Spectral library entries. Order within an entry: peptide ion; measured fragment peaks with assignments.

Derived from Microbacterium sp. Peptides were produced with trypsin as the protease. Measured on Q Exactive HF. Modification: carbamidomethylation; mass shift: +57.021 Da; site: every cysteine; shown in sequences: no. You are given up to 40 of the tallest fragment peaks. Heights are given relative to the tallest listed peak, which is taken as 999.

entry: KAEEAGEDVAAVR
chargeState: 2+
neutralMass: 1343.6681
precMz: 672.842
129.102(999)
175.119(151) (y1)
214.143(196)
416.260(164) (y4)
515.330(222) (y5)
816.420(500) (y8)
887.462(292) (y9)
1016.496(210) (y10)
1030.175(172)
1145.542(692) (y11)
1216.573(629) (y12)
$$$$
Confidence: high